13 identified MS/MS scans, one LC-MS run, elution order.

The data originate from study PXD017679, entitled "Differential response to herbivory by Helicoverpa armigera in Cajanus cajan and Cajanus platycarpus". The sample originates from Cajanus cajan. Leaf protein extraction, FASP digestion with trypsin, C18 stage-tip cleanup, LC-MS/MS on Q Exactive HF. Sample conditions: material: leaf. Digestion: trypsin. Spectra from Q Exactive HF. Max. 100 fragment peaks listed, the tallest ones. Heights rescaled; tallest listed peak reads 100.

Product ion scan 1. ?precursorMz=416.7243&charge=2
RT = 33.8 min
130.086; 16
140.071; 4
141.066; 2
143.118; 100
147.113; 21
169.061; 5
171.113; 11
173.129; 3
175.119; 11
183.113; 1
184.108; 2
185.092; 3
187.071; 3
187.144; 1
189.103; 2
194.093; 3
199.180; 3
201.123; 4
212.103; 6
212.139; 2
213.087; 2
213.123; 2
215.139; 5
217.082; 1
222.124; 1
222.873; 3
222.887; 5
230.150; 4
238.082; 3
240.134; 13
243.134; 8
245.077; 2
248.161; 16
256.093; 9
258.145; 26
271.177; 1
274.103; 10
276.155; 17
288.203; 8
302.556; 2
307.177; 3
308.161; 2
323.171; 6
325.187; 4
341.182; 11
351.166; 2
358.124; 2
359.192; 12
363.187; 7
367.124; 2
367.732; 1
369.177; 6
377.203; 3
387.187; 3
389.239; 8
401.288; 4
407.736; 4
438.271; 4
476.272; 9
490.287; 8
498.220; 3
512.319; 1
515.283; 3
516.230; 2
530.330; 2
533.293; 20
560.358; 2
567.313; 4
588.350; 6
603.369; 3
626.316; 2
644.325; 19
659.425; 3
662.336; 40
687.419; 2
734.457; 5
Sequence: GIEGSLEK, probability 99%
Calculated mass: 831.4338 Da
Precursor error: +0.3 ppm
Intensity explained: 61%
Cleavages seen: 6 of 7
Matched peaks: 130.086 is y1-NH3, 143.118 is a2, 147.113 is y1, 169.061 is int. EG-H2O, 171.113 is b2, 173.129 is int. SL-CO, 183.113 is int. SL-H2O, 187.071 is int. EG, 201.123 is int. SL, 215.139 is int. IE-CO, 243.134 is int. IE, 256.093 is int. EGS-H2O, 258.145 is y2-H2O, 274.103 is int. EGS, 276.155 is y2, 387.187 is int. IEGS, 389.239 is y3, 476.272 is y4, 515.283 is y5-H2O, 533.293 is y5, 644.325 is y6-H2O, 662.336 is y6

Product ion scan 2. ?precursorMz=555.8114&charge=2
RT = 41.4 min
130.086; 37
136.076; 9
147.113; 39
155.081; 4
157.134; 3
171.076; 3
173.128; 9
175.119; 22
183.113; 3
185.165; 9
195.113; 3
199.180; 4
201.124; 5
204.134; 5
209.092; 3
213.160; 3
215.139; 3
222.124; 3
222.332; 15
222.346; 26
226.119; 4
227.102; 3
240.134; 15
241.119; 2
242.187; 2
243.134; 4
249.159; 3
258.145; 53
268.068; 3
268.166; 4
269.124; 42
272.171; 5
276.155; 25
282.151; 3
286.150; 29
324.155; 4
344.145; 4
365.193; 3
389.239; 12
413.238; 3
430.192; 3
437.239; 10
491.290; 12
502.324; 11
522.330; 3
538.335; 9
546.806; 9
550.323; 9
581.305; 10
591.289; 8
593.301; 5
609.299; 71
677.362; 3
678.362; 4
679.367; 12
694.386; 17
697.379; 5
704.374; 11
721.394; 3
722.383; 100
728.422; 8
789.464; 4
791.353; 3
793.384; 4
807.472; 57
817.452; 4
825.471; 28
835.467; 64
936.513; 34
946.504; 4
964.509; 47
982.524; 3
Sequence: ERPPELLEK, probability 99%
Calculated mass: 1109.6081 Da
Precursor error: +0.2 ppm
Intensity explained: 78%
Cleavages seen: 7 of 8
Matched peaks: 130.086 is y1-NH3, 147.113 is y1, 195.113 is int. PP, 209.092 is int. PE-H2O, 215.139 is int. EL-CO, 227.102 is int. PE, 243.134 is int. EL, 258.145 is y2-H2O, 269.124 is b2-NH3, 276.155 is y2, 286.150 is b2, 324.155 is int. PPE, 365.193 is b3-H2O, 389.239 is y3, 413.238 is y7++, 437.239 is int. PPEL, 491.290 is y8++, 502.324 is y4, 546.806 is prec-H2O++, 550.323 is int. PPELL, 581.305 is a5, 591.289 is b5-H2O, 609.299 is b5, 679.367 is int. PPELLE, 694.386 is a6, 704.374 is b6-H2O, 722.383 is b6, 728.422 is y6, 807.472 is a7, 817.452 is b7-H2O, 825.471 is y7, 835.467 is b7, 936.513 is a8, 946.504 is b8-H2O, 964.509 is b8

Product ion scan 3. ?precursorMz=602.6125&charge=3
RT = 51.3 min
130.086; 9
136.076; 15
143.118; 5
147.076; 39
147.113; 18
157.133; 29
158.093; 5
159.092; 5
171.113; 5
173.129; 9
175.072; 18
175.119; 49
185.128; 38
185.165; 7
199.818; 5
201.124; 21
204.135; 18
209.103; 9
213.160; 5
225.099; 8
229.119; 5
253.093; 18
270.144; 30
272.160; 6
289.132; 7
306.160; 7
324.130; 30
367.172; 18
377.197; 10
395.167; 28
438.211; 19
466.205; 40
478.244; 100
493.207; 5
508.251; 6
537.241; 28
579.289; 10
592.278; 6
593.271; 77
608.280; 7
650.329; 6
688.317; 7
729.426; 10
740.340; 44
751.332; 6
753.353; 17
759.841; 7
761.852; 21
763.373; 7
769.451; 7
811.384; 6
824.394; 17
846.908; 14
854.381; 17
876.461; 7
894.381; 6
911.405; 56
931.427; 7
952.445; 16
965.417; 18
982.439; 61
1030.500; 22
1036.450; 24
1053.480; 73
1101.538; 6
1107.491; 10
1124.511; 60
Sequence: SSLAADHAAAGNFDTAMR, probability 99%
Calculated mass: 1804.8162 Da
Precursor error: -0.3 ppm
Intensity explained: 73%
Cleavages seen: 13 of 17
Matched peaks: 147.076 is a2, 157.133 is int. LA-CO, 158.093 is y1-NH3, 173.129 is int. SL-CO, 175.072 is b2, 175.119 is y1, 185.128 is int. LA, 201.124 is int. SL, 209.103 is int. HA, 225.099 is int. DH-CO, 253.093 is int. DH, 270.144 is b3-H2O, 272.160 is int. SLA, 289.132 is y2-NH3, 306.160 is y2, 324.130 is int. ADH, 377.197 is y3, 395.167 is int. AADH, 478.244 is y4, 593.271 is y5, 740.340 is y6, 751.332 is y15-NH3++, 753.353 is b8, 759.841 is y15++, 824.394 is b9, 854.381 is y7, 894.381 is y8-NH3, 911.405 is y8, 952.445 is b11, 965.417 is y9-NH3, 982.439 is y9, 1036.450 is y10-NH3, 1053.480 is y10, 1107.491 is y11-NH3, 1124.511 is y11

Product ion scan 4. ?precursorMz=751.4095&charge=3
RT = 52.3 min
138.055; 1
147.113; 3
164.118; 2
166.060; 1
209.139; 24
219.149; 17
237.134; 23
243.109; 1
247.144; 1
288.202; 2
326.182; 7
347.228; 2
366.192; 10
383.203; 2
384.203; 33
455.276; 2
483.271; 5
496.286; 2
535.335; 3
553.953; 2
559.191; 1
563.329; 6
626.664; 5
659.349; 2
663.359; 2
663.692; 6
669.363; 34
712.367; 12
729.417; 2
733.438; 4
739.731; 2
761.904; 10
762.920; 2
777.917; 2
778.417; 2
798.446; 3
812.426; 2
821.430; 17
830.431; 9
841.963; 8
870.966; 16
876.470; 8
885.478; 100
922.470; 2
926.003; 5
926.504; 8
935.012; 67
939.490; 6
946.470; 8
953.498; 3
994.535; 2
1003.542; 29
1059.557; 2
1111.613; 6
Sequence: FVHVSSAGVTRPERPGLDLSK, probability 99%
Calculated mass: 2251.2073 Da
Precursor error: -0.3 ppm
Intensity explained: 76%
Cleavages seen: 9 of 20
Matched peaks: 147.113 is y1, 209.139 is int. VH-CO, 219.149 is a2, 237.134 is int. VH, 247.144 is b2, 347.228 is y3, 366.192 is b3-H2O, 383.203 is int. RPE, 384.203 is b3, 455.276 is a4, 483.271 is b4, 669.363 is y19+++, 729.417 is y7, 798.446 is y15++, 830.431 is b16-H2O++, 841.963 is y16++, 876.470 is y17-H2O++, 885.478 is y17++, 926.003 is y18-H2O++, 926.504 is y18-NH3++, 935.012 is y18++, 953.498 is b18++, 994.535 is y19-H2O++, 1003.542 is y19++, 1111.613 is y10

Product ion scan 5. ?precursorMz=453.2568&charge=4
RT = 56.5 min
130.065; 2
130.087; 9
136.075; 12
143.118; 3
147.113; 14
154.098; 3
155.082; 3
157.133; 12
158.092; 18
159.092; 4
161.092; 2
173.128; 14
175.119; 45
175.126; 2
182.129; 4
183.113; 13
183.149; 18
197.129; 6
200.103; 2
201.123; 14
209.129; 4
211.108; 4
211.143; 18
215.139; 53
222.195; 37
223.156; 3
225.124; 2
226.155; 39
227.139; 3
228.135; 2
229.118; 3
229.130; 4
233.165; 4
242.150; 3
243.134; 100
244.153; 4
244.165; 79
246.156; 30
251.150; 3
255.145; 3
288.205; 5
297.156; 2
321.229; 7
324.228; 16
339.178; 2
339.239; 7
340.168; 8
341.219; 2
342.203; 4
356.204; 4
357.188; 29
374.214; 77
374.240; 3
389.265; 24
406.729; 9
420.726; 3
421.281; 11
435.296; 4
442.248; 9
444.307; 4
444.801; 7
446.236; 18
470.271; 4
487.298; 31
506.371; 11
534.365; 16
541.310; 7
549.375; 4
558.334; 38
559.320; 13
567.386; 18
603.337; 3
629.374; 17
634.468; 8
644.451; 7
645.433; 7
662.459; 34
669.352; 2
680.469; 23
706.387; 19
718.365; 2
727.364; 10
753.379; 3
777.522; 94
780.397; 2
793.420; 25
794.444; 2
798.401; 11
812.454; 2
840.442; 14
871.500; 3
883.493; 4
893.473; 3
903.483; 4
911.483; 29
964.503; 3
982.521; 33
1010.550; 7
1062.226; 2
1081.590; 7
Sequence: IEVPKDKEELAALQAR, probability 99%
Calculated mass: 1808.9996 Da
Precursor error: -0.8 ppm
Intensity explained: 35%
Cleavages seen: 9 of 15
Matched peaks: 158.092 is y1-NH3, 175.119 is y1, 215.139 is a2, 225.124 is b2-H2O, 229.130 is y2-NH3, 243.134 is b2, 244.153 is y4++, 246.156 is y2, 342.203 is b3, 356.204 is y3-H2O, 357.188 is y3-NH3, 374.214 is y3, 470.271 is y4-NH3, 487.298 is y4, 541.310 is y5-NH3, 558.334 is y5, 629.374 is y6, 727.364 is int. PKDKEE, 871.500 is y8
Likely also present: KPLLPLPK (2+, m/z 453.31): 147.113 is y1, 226.155 is b2, 244.165 is y2, 339.239 is b3, 549.375 is b5, 567.386 is y5, 662.459 is b6, 680.469 is y6, 777.522 is y7

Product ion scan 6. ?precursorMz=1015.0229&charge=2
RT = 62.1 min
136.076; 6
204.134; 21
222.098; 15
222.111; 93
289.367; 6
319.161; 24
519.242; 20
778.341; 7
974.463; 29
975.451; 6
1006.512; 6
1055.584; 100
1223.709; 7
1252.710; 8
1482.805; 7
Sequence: RITVITQGADPVC[Carbamidomethyl]VAEDGK, probability 90%
Calculated mass: 2028.0310 Da
Precursor error: +0.1 ppm
Intensity explained: 58%
Cleavages seen: 5 of 18
Matched peaks: 204.134 is y2, 319.161 is y3, 519.242 is y5, 778.341 is y7, 974.463 is y9, 1006.512 is prec-NH3++, 1055.584 is b10

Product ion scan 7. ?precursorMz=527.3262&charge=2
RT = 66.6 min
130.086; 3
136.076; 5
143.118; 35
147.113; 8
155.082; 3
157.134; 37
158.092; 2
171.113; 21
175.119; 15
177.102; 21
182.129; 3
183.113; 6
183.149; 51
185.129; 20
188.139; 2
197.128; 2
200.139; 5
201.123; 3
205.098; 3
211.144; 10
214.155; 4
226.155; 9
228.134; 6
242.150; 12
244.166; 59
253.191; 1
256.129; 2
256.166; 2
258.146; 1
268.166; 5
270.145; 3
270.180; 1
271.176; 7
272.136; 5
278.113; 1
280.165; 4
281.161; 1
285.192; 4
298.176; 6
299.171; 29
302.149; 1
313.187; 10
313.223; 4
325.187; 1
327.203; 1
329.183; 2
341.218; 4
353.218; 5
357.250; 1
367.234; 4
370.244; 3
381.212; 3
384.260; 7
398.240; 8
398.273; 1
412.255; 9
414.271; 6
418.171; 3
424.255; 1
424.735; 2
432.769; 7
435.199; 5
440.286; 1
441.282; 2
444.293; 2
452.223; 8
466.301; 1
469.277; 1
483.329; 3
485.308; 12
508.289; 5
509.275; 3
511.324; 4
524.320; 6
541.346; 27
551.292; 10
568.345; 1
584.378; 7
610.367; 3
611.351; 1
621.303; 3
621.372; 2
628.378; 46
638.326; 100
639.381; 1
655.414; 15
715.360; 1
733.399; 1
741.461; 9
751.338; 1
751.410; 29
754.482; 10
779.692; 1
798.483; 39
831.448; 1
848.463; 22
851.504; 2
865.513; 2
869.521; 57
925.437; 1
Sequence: ALAGISPGLVR, probability 99%
Calculated mass: 1052.6342 Da
Precursor error: +3.4 ppm
Intensity explained: 34%
Cleavages seen: 7 of 10
Matched peaks: 157.134 is a2, 158.092 is y1-NH3, 175.119 is y1, 185.129 is b2, 242.150 is int. LAG, 256.166 is b3, 258.146 is int. GIS, 268.166 is int. PGL, 270.180 is int. GLV, 271.176 is y5++, 280.165 is int. ISP-H2O, 285.192 is a4, 298.176 is int. ISP, 313.187 is b4, 329.183 is int. AGIS, 367.234 is int. PGLV, 370.244 is y3-NH3, 444.293 is y4, 524.320 is y5-NH3, 541.346 is y5, 611.351 is y6-NH3, 628.378 is y6, 741.461 is y7, 798.483 is y8, 851.504 is y9-H2O, 869.521 is y9
Likely also present: GFPISVYNR (2+, m/z 526.78): 205.098 is b2, 302.149 is b3, 452.223 is y3, 551.292 is y4, 638.326 is y5, 751.410 is y6, 848.463 is y7

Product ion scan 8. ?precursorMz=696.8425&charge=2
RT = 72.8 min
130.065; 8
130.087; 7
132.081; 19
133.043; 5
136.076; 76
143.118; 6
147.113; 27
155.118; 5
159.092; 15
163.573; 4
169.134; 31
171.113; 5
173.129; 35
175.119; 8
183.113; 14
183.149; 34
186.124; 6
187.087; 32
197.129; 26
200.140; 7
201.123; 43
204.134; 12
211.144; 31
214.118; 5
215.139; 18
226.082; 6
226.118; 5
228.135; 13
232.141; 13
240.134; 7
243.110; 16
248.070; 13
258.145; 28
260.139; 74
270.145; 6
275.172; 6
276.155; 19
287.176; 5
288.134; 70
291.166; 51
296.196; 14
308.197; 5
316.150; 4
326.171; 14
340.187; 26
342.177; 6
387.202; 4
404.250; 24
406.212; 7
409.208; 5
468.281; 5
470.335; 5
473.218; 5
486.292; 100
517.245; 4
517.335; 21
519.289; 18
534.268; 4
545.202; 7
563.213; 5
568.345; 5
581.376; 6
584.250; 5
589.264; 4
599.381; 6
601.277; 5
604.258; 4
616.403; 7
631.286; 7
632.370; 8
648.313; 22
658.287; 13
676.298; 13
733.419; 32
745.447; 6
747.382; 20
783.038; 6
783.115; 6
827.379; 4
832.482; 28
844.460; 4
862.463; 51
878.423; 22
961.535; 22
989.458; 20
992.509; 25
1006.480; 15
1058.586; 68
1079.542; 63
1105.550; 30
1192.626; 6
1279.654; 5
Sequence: TWVQMVNQMQK, probability 99%
Calculated mass: 1391.6690 Da
Precursor error: +1.1 ppm
Intensity explained: 24%
Cleavages seen: 9 of 10
Matched peaks: 130.087 is y1-NH3, 147.113 is y1, 159.092 is Imm-W, 258.145 is y2-NH3, 260.139 is a2, 275.172 is y2, 288.134 is b2, 316.150 is y5-NH3++, 342.177 is int. VNQ, 387.202 is b3, 406.212 is y3, 473.218 is int. QMVN, 517.245 is y4-NH3, 534.268 is y4, 631.286 is y5-NH3, 648.313 is y5, 747.382 is y6, 878.423 is y7, 989.458 is y8-NH3, 1006.480 is y8, 1105.550 is y9
Likely also present: GLYPVETISTVGR (2+, m/z 696.38): 171.113 is b2, 175.119 is y1, 232.141 is y2, 519.289 is y5, 632.370 is y6, 733.419 is y7, 862.463 is y8, 961.535 is y9, 1058.586 is y10

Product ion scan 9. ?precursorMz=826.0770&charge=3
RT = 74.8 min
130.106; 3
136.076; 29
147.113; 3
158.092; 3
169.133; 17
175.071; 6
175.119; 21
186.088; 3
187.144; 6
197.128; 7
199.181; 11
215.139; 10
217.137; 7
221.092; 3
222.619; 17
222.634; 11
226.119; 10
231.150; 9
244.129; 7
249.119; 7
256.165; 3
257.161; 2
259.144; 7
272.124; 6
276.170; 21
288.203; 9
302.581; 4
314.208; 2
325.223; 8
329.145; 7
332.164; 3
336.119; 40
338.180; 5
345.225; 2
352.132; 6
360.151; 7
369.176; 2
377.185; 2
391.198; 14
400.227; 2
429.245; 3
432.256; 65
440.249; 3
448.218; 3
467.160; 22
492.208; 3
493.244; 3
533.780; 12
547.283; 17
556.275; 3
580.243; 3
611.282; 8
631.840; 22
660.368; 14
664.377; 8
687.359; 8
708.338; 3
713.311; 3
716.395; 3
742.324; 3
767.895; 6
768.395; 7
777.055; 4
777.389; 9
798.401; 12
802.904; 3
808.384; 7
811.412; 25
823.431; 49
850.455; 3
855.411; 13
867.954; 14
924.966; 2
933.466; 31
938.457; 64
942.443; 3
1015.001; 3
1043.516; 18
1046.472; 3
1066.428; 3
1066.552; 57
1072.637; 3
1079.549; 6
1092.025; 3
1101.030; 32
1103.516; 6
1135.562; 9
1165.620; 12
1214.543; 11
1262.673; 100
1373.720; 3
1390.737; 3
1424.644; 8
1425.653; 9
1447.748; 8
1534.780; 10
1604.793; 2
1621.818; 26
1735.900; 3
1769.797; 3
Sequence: FKDGYMISSGQPVKDYIDSAVR, probability 99%
Calculated mass: 2475.2104 Da
Precursor error: -0.5 ppm
Intensity explained: 80%
Cleavages seen: 20 of 21
Matched peaks: 136.076 is Imm-Y, 158.092 is y1-NH3, 169.133 is int. PV-CO, 175.071 is int. SS, 175.119 is y1, 186.088 is int. GQ, 197.128 is int. PV, 221.092 is int. GY, 226.119 is int. QP, 244.129 is int. KD, 257.161 is y2-NH3, 259.144 is b2-NH3, 276.170 is b2, 325.223 is int. PVK, 332.164 is int. MIS, 336.119 is int. DGY, 345.225 is y3, 352.132 is int. GYM, 360.151 is int. SSGQ, 391.198 is b3, 432.256 is y4, 440.249 is int. PVKD, 448.218 is b4, 467.160 is int. DGYM, 533.780 is y9++, 547.283 is y5, 611.282 is b5, 631.840 is y11++, 660.368 is y6, 687.359 is y12-NH3++, 716.395 is int. PVKDYI, 742.324 is b6, 767.895 is y14++, 768.395 is y14++ isotope, 777.055 is y21+++, 777.389 is y21+++ isotope, 802.904 is y15-NH3++, 811.412 is y15++, 823.431 is y7, 855.411 is b7, 867.954 is y16++, 924.966 is y17-NH3++, 933.466 is y17++, 938.457 is y8, 942.443 is b8, 1015.001 is y18++, 1043.516 is y19++, 1066.552 is y9, 1092.025 is y20-H2O++, 1101.030 is y20++, 1165.620 is y10, 1214.543 is b11, 1262.673 is y11, 1390.737 is y12, 1447.748 is y13, 1534.780 is y14, 1604.793 is y15-NH3, 1621.818 is y15

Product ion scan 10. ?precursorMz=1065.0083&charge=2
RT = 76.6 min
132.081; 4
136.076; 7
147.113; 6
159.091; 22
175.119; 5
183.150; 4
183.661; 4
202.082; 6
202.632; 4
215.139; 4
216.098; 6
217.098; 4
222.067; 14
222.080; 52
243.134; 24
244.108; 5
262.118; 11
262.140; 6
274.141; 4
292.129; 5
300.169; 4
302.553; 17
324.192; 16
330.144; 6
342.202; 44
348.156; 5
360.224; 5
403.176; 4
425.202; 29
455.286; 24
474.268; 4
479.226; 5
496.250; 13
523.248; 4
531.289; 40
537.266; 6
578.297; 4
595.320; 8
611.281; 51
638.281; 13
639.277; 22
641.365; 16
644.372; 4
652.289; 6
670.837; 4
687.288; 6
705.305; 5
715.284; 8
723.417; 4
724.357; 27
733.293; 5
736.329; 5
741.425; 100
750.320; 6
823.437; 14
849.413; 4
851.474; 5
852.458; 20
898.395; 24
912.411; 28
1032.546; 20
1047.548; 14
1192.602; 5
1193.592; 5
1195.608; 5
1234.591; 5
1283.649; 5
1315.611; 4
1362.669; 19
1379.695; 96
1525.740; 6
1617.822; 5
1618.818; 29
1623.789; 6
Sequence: FNSGTGWPSYYQPIGNNVK, probability 99%
Calculated mass: 2128.0014 Da
Precursor error: +0.3 ppm
Intensity explained: 43%
Cleavages seen: 10 of 18
Matched peaks: 136.076 is Imm-Y, 147.113 is y1, 159.091 is Imm-W, 216.098 is int. GTG, 244.108 is b2-H2O, 262.118 is b2, 330.144 is int. PSY-H2O, 348.156 is int. PSY, 360.224 is y3, 474.268 is y4, 496.250 is int. PIGNN, 531.289 is y5, 595.320 is int. PIGNNV, 639.277 is int. PSYYQ, 644.372 is y6, 733.293 is b7-NH3, 736.329 is int. PSYYQP, 741.425 is y7, 750.320 is b7, 852.458 is y8-NH3, 1032.546 is y9, 1195.608 is y10, 1362.669 is y12-NH3, 1379.695 is y12

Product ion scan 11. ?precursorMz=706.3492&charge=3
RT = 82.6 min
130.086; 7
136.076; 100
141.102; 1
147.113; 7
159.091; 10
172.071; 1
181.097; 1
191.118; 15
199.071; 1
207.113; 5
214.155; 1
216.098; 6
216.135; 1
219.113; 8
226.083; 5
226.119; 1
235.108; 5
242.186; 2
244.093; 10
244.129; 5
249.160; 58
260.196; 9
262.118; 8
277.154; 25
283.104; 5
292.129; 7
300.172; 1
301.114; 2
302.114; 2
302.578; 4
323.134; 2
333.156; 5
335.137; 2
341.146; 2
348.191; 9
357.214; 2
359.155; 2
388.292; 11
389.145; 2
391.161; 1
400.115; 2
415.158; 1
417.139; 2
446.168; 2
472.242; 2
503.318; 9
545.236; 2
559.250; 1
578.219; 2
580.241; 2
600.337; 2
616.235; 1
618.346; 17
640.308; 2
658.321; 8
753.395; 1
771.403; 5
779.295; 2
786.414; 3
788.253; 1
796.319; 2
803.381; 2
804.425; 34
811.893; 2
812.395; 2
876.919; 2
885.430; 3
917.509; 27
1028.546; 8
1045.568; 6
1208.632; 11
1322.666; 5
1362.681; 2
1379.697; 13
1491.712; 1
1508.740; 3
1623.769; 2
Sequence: IYAFNEGNYQLWDDKLK, probability 99%
Calculated mass: 2116.0266 Da
Precursor error: -0.4 ppm
Intensity explained: 91%
Cleavages seen: 15 of 16
Matched peaks: 130.086 is y1-NH3, 136.076 is Imm-Y, 147.113 is y1, 159.091 is Imm-W, 172.071 is int. GN, 191.118 is int. AF-CO, 207.113 is int. YA-CO, 216.098 is int. NE-CO, 216.135 is int. DK-CO, 219.113 is int. AF, 226.083 is int. NE-H2O, 235.108 is int. YA, 242.186 is y2-H2O, 244.093 is int. NE, 244.129 is int. DK, 249.160 is a2, 260.196 is y2, 262.118 is int. FN, 277.154 is b2, 283.104 is int. NEG-H2O, 292.129 is int. YQ, 300.172 is int. LW, 301.114 is int. NEG, 302.114 is int. WD, 333.156 is int. AFN, 335.137 is int. GNY, 348.191 is b3, 357.214 is int. DKL, 359.155 is int. DDK, 388.292 is y3, 391.161 is int. FNE, 415.158 is int. NEGN, 417.139 is int. WDD, 472.242 is int. DDKL, 503.318 is y4, 545.236 is int. WDDK, 600.337 is y5-H2O, 618.346 is y5, 786.414 is y6-H2O, 803.381 is y13-NH3++, 804.425 is y6, 811.893 is y13++, 812.395 is y13++ isotope, 876.919 is y14-NH3++, 885.430 is y14++, 917.509 is y7, 1028.546 is y8-NH3, 1045.568 is y8, 1208.632 is y9, 1322.666 is y10, 1362.681 is y11-NH3, 1379.697 is y11, 1491.712 is y12-NH3, 1508.740 is y12

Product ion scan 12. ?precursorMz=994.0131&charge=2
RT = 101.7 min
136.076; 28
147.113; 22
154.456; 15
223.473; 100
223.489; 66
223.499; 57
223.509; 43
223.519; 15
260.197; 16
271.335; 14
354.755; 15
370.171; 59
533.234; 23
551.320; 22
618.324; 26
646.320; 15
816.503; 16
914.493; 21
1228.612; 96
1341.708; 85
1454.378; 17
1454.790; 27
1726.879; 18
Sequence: YPSGQIISQDLFSSGFIK, probability 90%
Calculated mass: 1986.0098 Da
Precursor error: +0.9 ppm
Intensity explained: 52%
Cleavages seen: 6 of 17
Matched peaks: 136.076 is Imm-Y, 147.113 is y1, 260.197 is y2, 370.171 is int. PSGQ, 533.234 is b5, 551.320 is y5, 618.324 is a6, 646.320 is b6, 1228.612 is y11, 1341.708 is y12, 1454.790 is y13

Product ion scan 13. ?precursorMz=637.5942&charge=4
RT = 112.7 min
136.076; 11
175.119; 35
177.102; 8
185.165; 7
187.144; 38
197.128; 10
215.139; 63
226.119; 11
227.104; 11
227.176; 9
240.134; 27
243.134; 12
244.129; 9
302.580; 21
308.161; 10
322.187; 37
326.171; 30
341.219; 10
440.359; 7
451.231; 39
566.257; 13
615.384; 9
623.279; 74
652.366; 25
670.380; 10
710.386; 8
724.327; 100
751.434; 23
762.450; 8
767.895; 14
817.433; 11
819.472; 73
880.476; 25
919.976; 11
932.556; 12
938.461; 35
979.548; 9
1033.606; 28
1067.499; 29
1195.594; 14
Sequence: EAIDKIVEVLLEKETITGDEFR, probability 90%
Calculated mass: 2546.3479 Da
Precursor error: -0.1 ppm
Intensity explained: 65%
Cleavages seen: 10 of 21
Matched peaks: 175.119 is y1, 187.144 is int. TI-CO, 197.128 is int. TI-H2O, 215.139 is int. TI, 226.119 is y3++, 227.176 is int. LL, 244.129 is int. DK, 322.187 is y2, 451.231 is y3, 566.257 is y4, 623.279 is y5, 652.366 is b6-H2O, 670.380 is b6, 724.327 is y6, 751.434 is b7-H2O, 880.476 is b8-H2O, 938.461 is y8, 979.548 is b9-H2O, 1067.499 is y9, 1195.594 is y10
Likely also present: EITLGFVDLLR (2+, m/z 638.37): 243.134 is b2, 615.384 is y5, 762.450 is y6, 819.472 is y7, 932.556 is y8, 1033.606 is y9